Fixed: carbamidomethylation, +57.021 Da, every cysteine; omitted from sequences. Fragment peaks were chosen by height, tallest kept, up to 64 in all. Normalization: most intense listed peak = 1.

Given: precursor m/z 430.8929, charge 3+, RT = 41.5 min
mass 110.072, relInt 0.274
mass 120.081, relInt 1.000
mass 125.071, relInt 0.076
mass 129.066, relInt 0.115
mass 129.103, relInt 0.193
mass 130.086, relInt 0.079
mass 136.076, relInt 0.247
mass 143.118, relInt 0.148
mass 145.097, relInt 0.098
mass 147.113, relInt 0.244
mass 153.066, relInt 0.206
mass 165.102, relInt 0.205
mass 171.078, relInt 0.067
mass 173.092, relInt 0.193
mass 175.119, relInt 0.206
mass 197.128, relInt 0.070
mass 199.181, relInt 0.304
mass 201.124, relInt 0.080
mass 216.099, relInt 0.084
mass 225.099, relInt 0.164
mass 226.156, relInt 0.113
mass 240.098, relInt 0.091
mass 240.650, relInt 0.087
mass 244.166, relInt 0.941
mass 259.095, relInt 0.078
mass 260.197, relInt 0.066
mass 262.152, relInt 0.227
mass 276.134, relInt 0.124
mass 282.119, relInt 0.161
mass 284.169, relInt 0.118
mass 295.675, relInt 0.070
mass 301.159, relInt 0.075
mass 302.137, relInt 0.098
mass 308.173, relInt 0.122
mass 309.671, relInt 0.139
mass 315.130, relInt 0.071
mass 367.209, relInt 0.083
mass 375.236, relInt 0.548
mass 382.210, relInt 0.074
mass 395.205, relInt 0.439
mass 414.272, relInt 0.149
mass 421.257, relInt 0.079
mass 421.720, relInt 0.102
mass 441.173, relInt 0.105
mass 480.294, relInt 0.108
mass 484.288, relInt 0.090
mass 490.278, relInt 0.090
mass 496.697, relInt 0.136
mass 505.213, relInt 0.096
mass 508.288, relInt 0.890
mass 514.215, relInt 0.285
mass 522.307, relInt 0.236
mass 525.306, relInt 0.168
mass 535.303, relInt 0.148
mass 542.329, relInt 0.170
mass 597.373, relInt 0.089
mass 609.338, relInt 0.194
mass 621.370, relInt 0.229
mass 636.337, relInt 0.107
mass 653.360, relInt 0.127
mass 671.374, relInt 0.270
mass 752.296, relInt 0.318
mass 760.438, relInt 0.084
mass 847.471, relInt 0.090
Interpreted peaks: 110.072 imm H | 120.081 imm F | 143.118 a2+ | 175.119 y1+ | 262.152 y2+ | 308.173 b3+ | 375.236 y3+ | 421.257 b4+ | 522.307 y4+ | 535.303 b5+ | 609.338 y5+
Peptide call: GLHLNM(ox)SFISR
Estimated probability: 0.99
Other candidates: n/a
Formula: C56H91N17O16S | Theoretical neutral mass: 1289.6550 Da | Matched intensity: 26% | Backbone bonds with an ion: 8 of 10 | Protein match: Epoxide hydrolase 1 (Ephx1, Q9D379) | Taxon: Mus musculus | Neutral mass: 1289.657 Da | Residues the ladder does not order: G1-H3

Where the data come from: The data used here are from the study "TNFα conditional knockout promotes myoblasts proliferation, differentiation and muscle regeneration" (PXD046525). Taxonomy: Mus musculus. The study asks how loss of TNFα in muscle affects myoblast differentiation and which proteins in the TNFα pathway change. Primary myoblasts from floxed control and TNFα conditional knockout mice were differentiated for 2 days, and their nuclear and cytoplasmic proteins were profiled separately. Nuclear/cytoplasmic protein kit extraction, sonication, acetone precipitation, trypsin digestion, DTT/IAA; nanoLC (EASY-nLC 1200, 25 cm C18, 90 min gradient) on Orbitrap Exploris 480 with FAIMS (-45/-65 V), DDA top-25 HCD. Sample conditions: material: primary myoblasts; genotype: floxed control (Tnf flox); time: 2 days differentiation; extract: cytoplasmic protein fraction. enzyme=trypsin. MS/MS on Orbitrap Exploris 480, fragmentation by HCD.